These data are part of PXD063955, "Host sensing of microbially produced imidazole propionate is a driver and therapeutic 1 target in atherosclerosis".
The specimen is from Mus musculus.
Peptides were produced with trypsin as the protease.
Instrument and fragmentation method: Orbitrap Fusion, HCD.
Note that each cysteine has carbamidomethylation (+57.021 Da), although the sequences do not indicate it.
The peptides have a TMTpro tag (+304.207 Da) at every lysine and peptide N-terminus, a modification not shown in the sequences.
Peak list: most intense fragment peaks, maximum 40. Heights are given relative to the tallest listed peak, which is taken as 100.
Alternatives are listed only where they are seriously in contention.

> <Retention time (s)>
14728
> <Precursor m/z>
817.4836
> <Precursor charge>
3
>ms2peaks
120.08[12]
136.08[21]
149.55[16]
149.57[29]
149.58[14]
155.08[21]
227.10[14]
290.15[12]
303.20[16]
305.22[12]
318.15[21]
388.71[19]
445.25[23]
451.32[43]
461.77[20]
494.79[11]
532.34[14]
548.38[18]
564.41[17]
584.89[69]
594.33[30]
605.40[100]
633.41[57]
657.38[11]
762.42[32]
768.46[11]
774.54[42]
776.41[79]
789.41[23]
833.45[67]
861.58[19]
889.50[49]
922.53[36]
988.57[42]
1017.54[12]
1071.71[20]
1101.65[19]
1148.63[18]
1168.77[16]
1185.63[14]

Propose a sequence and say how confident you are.
MASPAAPSPAPPPISPIIK - 99%

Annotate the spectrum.
451.32 (y(1)) | 564.41 (y(2)) | 774.54 (y(4)) | 861.58 (y(5)) | 1071.71 (y(7)) | 1168.77 (y(8)) | 584.89 (y(8)^2+) | 633.41 (y(9)^2+) | 594.33 (b(3)) | 762.42 (b(5)) | 833.45 (b(6)) | 1017.54 (b(8)) | 1185.63 (b(10)) | 305.22 (cleaved tag)
Likely interfering peptide: GAVEDLVLAEPEPGYPGK, charge 3, m/z 817.12; its peaks: 532.34 (b(3)) | 605.40 (y(3)) | 768.46 (y(4)) | 776.41 (b(5)) | 889.50 (b(6)) | 922.53 (y(6)) | 988.57 (b(7)) | 1101.65 (b(8)) | 1148.63 (y(8))